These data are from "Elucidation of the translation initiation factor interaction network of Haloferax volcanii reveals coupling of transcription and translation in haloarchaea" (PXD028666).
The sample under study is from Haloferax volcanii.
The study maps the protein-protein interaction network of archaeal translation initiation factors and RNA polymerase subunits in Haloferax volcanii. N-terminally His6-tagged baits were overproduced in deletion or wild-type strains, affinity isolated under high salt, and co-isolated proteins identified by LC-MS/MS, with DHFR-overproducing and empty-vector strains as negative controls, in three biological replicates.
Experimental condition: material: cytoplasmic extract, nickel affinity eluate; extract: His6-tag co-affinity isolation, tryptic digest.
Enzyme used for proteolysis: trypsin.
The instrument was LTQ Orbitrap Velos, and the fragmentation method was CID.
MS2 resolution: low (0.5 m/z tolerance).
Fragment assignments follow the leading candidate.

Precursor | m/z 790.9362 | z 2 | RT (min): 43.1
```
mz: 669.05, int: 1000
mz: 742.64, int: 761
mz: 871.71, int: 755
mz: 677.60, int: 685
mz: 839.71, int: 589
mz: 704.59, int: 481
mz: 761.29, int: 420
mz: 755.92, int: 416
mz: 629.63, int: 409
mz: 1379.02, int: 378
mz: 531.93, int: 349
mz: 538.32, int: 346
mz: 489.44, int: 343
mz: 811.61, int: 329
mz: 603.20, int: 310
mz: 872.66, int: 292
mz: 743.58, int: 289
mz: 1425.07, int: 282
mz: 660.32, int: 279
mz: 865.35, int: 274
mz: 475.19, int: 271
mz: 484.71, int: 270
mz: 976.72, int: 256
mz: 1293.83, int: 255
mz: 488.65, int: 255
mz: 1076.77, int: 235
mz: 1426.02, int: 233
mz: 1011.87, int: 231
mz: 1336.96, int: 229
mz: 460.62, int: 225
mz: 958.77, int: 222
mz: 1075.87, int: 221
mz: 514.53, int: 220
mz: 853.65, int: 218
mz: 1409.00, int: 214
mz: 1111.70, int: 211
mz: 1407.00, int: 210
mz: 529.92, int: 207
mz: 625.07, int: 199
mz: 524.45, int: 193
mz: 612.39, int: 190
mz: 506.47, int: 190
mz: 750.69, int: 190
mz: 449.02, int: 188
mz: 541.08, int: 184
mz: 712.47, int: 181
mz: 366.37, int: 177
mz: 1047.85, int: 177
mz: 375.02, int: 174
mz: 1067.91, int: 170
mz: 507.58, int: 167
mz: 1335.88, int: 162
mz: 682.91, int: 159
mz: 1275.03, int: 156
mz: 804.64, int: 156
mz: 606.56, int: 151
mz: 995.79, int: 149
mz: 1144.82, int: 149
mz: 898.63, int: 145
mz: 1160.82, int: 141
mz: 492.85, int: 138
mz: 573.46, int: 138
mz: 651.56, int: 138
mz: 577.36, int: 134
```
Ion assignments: 742.64 = y6; 871.71 = y7; 677.60 = y11²⁺; 839.71 = b8; 872.66 = y7 13C; 743.58 = y6 13C; 1425.07 = y12; 976.72 = b9; 1426.02 = y12 13C; 1336.96 = y11-NH3; 958.77 = b9-H2O; 1075.87 = b10; 514.53 = y8²⁺; 853.65 = y7-H2O; 1407.00 = b13 or y12-H2O; 506.47 = y4; 1335.88 = b12
ID: GVAPQTREHVFLAR
Confidence: 99%
Mods: none
Calculated mass: 1579.8583 Da
Mass error: -0.3 ppm
Explained intensity: 33%
Bonds covered: 8 of 13
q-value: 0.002
Precursor neutral mass: 1579.858 Da
Termini: one end was not made by the enzyme